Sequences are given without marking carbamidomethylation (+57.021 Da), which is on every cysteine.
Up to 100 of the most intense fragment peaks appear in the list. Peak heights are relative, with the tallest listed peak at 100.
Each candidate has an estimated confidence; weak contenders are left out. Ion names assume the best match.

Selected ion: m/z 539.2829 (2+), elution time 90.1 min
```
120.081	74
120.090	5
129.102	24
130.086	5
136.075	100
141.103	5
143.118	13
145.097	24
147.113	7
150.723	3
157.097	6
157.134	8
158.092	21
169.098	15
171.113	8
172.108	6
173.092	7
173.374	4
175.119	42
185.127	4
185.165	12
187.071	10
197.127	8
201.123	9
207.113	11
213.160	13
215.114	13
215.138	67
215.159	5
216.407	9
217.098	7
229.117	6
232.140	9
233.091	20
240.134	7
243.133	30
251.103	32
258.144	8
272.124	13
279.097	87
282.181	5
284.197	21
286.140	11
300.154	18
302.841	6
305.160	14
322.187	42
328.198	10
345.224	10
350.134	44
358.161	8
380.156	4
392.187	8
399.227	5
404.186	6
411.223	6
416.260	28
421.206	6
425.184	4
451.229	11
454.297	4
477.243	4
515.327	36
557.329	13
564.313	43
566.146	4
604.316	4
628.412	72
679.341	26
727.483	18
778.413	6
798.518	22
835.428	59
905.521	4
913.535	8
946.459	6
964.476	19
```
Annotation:
m/z 175.119: y1
m/z 322.187: y2
m/z 451.229: y3
m/z 564.313: y4
m/z 679.341: y5
m/z 778.413: y6
m/z 835.428: y7
m/z 964.476: y8
m/z 243.133: b2
m/z 300.154: b3
m/z 399.227: b4
m/z 158.092: y1-NH3
m/z 305.160: y2-NH3
m/z 946.459: y8-H2O
m/z 215.138: a2
m/z 272.124: internal-GVD
m/z 286.140: internal-EGV
m/z 358.161: internal-DLE
m/z 120.081: imm. F
Possible peptides:
- LEGVDLEFR, 0.99
Modifications: none
Monoisotopic mass: 1076.5502 Da
Intensity explained: 38%
Backbone bonds with an ion: 8 of 8
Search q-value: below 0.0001
Species: Proteus mirabilis
Order not shown by the fragments: none
Probably co-isolated: YDAVLVAIGR, charge 2, m/z 538.81; its peaks: y2 232.140, b2 279.097, y3 345.224, b3 350.134, y4 416.260, y5 515.327, y6 628.412, y7 727.483, y8 798.518

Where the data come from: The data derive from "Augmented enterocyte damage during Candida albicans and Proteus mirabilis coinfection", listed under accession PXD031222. Species listed for the study: Candida albicans and Proteus mirabilis HI4320. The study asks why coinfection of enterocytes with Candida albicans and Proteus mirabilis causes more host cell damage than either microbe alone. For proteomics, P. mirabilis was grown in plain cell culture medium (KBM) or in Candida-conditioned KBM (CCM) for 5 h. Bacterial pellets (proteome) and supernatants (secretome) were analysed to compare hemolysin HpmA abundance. Recorded for this sample: strain: HI4320; medium: KBM cell culture medium; treatment: none (unconditioned medium); time: 5 h. Protein digestion was performed with trypsin. The measurements were made on Q Exactive HF.